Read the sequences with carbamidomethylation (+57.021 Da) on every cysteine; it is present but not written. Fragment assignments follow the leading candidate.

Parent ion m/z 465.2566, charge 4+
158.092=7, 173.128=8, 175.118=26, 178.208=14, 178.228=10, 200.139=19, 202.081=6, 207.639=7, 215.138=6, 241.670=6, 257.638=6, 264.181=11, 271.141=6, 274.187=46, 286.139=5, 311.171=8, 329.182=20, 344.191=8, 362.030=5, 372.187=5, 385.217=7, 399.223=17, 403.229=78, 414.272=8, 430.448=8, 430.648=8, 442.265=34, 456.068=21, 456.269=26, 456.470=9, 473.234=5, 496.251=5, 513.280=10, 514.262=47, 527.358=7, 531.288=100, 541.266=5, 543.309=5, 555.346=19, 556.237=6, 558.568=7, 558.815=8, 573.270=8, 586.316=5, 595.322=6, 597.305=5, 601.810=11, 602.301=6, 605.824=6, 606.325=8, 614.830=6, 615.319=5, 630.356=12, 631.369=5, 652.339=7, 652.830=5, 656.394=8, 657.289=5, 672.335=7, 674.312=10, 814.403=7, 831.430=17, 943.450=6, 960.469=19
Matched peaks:
531.288: y4
403.229: y3
514.262: y4-NH3
274.187: y2
442.265: b4
175.118: y1
329.182: b3
960.469: y8
200.139: b2
555.346: b5
831.430: y7
630.356: y5
601.810: y9²⁺
513.280: y4-H2O
606.325: b10-H2O²⁺ isotope
344.191: TK(+114.04) internal
311.171: b3-H2O
656.394: b6
414.272: a4
385.217: y3-H2O
652.339: y10²⁺
158.092: y1-NH3
814.403: y7-NH3
527.358: a5
614.830: b10²⁺
943.450: y8-NH3
215.138: LT internal
202.081: SN internal
257.638: y4-NH3²⁺
605.824: b10-H2O²⁺
372.187: K(+114.04)E internal
586.316: LTK(+114.04)E internal
473.234: TK(+114.04)E internal
Assignment: AKEILTK(+114.04)ESNVQEVR
Certainty: high
Modifications: a diglycine remnant of ubiquitin on K7 | Formula: C78H136N24O28 | Calculated monoisotopic mass: 1856.9956 Da | Precursor mass error: +0.9 ppm | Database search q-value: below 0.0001

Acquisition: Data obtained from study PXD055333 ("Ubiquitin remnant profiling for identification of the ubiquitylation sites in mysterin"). Sample species: Homo sapiens. The sample: strain: HEK293T; material: cells; genotype: mysterin wild type overexpression; extract: K-ε-GG ubiquitin remnant peptide enrichment. Peptides were generated by digestion with trypsin. The mass spectrometer used was Orbitrap Fusion Lumos, with HCD as the fragmentation method.